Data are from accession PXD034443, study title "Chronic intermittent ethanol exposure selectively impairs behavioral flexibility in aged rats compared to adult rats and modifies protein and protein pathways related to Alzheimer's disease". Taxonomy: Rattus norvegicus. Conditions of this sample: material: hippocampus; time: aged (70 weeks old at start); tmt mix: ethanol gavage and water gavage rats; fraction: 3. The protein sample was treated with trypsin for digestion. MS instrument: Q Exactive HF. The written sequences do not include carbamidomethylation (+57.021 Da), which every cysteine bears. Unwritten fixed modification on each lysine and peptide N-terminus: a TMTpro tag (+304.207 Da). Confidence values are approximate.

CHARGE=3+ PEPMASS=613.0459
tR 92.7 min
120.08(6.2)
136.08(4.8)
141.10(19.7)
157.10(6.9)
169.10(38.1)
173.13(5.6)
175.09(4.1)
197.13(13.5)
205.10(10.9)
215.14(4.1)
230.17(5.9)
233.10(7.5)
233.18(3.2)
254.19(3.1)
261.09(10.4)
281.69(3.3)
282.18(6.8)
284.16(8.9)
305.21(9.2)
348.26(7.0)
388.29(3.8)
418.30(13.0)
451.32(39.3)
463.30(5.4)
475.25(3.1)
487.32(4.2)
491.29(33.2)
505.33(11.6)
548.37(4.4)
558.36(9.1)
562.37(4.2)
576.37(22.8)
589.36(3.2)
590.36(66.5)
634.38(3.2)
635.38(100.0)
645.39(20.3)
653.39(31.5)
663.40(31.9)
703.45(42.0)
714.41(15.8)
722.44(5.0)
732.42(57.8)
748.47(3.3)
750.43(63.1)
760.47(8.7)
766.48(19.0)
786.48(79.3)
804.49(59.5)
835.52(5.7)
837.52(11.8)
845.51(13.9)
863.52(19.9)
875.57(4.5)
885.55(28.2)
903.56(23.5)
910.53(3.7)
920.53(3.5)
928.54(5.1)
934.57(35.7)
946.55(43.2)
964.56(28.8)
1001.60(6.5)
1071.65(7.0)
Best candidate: WVITVPAIW[Oxidation]K - fairly confident; alternatively WVLTVPAIW[Oxidation]K - doubtful
Leucine and isoleucine cannot be told apart here.
Formula: C78[13C]14H143N15[15N]4O19 | Calculated mass: 1836.1159 Da | Precursor mass error: -0.0 ppm | Bond coverage: 9 of 9 | Precursor neutral mass: 1836.116 Da
Fragment matches (best match):
int. PA-CO 141.10
int. PA 169.10
int. VP 197.13
int. IT 215.14
int. PAI 282.18
tag ion 305.21
y1+ 451.32
a1+ 463.30
b1+ 491.29
a2+ 562.37
b2+ 590.36
y2-H2O+ 635.38
y2+ 653.39
b3+ 703.45
y3-H2O+ 748.47
y3+ 766.48
b4-H2O+ 786.48
b4+ 804.49
y4+ 837.52
a5+ 875.57
b5-H2O+ 885.55
b5+ 903.56
y5+ 934.57
b7+ 1071.65